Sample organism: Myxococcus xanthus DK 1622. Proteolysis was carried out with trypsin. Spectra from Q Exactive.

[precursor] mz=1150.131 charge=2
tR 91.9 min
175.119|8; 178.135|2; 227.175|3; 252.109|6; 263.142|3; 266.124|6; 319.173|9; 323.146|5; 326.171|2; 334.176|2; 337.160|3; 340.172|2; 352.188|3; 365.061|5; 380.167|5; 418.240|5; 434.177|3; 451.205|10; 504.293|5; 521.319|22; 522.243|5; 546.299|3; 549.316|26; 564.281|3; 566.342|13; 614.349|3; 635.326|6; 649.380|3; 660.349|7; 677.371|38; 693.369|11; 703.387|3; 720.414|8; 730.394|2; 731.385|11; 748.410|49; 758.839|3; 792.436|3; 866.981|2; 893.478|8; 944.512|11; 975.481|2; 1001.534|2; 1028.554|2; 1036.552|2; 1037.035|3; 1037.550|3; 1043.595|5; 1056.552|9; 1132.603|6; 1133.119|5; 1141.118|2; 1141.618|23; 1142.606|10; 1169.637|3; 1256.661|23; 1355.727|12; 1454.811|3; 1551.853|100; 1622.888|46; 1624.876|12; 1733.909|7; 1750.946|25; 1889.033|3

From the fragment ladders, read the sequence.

Given a precursor m/z of 1150.131 and a charge of 2+, the neutral mass equals 2298.247 Da.

With water plus a proton (19.018) as the starting point, the y ladder from the C-terminus reads:
y1 175.119: +156.101 = R
y3 319.173: +144.054 = maybe G + S; order not shown
y4 418.240: +99.067 = V
y5 546.299: +128.059 = Q
y6 693.369: +147.070 = F
y7 792.436: +99.067 = V
y8 893.478: +101.042 = T
y9 1056.552: +163.074 = Y
y10 1169.637: +113.085 = L/I
y11 1256.661: +87.024 = S
y12 1355.727: +99.066 = V
y13 1454.811: +99.084 = V
y14 1551.853: +97.042 = P
y15 1622.888: +71.035 = A
y16 1750.946: +128.058 = Q
Intact peptide (MH+) less the final y ion: 548.31 = residues not identified by this step

b ladder (N-terminus first), start = proton (1.007):
b2 227.175: +226.168 = maybe L/I + L/I
b 549.316: +322.141 = residues not identified by this step
b 677.371: +128.055 = Q
b 748.410: +71.039 = A
b 1043.595: +295.185 = residues not identified by this step

What the steps support is [226.168 Da][322.141 Da]QAPVVSLYTVFQV[144.054 Da]R; they leave the rest open. Read L as L or I.

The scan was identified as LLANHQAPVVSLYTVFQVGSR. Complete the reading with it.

226.168 = LL (calculated 226.168)
322.141 = ANH (calculated 322.139)
144.054 = GS (calculated 144.053)
Whole peptide: calculated 2298.248 Da, measured 2298.247.

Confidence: 0.99
Fragment annotation: {"y1": 175.119, "y3": 319.173, "y4": 418.240, "y5": 546.299, "y6": 693.369, "y7": 792.436, "y8": 893.478, "y9": 1056.552, "y10": 1169.637, "y11": 1256.661, "y12": 1355.727, "y13": 1454.811, "y14": 1551.853, "y15": 1622.888, "y16": 1750.946, "y18²⁺": 1001.534, "y19²⁺": 1037.035, "b2": 227.175, "b5": 549.316, "b6": 677.371, "b7": 748.410, "b10": 1043.595, "y16-NH3": 1733.909, "y16-H2O²⁺": 866.981, "b6-NH3": 660.349, "b7-H2O": 730.394, "b7-NH3": 731.385, "a5": 521.319, "a6": 649.380, "a7": 720.414, "precursor-H2O²⁺": 1141.118, "precursor-NH3²⁺": 1141.618, "int NH": 252.109, "int HQ": 266.124, "int ANH": 323.146, "int HQA": 337.160, "int NHQ": 380.167, "int ANHQ": 451.205}